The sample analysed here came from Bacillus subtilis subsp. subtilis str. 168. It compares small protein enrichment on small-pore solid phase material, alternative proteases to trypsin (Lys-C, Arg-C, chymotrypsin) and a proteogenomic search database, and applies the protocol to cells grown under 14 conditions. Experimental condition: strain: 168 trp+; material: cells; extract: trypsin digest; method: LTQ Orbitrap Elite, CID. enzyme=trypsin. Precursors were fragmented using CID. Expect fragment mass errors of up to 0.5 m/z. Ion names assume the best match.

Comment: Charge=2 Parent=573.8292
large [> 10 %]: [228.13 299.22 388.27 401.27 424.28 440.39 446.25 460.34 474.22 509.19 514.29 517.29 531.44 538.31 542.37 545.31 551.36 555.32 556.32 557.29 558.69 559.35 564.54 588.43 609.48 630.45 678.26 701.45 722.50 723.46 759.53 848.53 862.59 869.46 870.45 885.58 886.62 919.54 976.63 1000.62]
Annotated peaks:
m/z 848.53: y8
m/z 588.43: y6
m/z 564.54: parent-H2O^2
m/z 701.45: y7
m/z 919.54: y9
m/z 976.63: y10
m/z 446.25: b4
m/z 299.22: b3
m/z 228.13: b2
m/z 517.29: y5
m/z 559.35: b5
m/z 388.27: y4
m/z 460.34: y9^2
m/z 759.53: b7
m/z 1000.62: b10
m/z 630.45: b6
m/z 869.46: b9-H2O
Leading candidate: (cam)-LGAFIAEGALK
Match confidence: medium
Alternative assignments: none close